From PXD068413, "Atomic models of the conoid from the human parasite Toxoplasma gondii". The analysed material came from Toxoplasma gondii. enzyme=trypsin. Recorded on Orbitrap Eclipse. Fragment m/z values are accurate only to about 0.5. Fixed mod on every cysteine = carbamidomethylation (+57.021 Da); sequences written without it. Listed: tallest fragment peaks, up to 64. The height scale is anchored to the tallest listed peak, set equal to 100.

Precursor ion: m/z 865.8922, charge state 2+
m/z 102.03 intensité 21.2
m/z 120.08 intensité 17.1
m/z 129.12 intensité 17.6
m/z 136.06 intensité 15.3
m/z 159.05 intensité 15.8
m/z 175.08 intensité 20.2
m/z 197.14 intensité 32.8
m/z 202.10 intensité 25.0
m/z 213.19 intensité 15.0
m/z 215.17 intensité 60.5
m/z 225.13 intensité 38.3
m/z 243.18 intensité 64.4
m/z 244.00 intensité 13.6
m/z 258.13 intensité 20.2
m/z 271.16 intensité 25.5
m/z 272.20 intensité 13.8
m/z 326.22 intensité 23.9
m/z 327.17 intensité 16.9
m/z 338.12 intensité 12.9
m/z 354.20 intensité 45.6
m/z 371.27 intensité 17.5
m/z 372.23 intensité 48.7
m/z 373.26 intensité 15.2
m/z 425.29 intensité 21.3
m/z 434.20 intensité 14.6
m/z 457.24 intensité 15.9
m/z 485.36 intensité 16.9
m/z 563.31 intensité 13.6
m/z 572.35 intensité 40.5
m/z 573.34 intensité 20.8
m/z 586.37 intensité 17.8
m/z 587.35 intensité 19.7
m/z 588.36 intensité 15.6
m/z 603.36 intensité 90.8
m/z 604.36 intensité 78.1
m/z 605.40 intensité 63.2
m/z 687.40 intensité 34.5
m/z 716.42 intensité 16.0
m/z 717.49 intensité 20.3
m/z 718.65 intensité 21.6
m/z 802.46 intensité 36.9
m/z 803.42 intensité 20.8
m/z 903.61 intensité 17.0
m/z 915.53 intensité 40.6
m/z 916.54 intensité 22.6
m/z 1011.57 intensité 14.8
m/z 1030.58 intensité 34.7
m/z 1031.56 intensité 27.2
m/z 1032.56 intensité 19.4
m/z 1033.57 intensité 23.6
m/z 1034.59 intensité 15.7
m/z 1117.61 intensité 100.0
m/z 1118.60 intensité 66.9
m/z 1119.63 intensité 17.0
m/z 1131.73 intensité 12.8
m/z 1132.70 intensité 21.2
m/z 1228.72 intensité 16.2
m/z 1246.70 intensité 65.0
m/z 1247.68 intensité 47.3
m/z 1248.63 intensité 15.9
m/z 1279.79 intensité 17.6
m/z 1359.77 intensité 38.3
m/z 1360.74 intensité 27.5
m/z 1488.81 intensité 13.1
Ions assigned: [(102.03, "a1"), (120.08, "immonium F"), (136.06, "immonium Y"), (175.08, "y1"), (215.17, "a2"), (243.18, "b2"), (354.20, "b3-H2O"), (372.23, "b3"), (373.26, "b3 iso1"), (425.29, "y3"), (485.36, "b4"), (572.35, "y4"), (586.37, "a5"), (687.40, "y5"), (802.46, "y6"), (803.42, "y6 iso1"), (915.53, "y7"), (916.54, "y7 iso1"), (1030.58, "y8"), (1031.56, "y8 iso1"), (1117.61, "y9"), (1118.60, "y9 iso1"), (1246.70, "y10"), (1247.68, "y10 iso1"), (1359.77, "y11"), (1360.74, "y11 iso1"), (1488.81, "y12")]
Leading candidate: ELELESDLDDFSYR (confidence 99%)
PTMs: none
Theoretical neutral mass: 1729.7683 Da
Mass error: +0.9 ppm
Matched intensity: 53%
Protein: Serine-rich adhesin platelets domain-containing (TGME49_310970, S8EYB9)
Taxon: Toxoplasma gondii
Observed mass: 1729.770 Da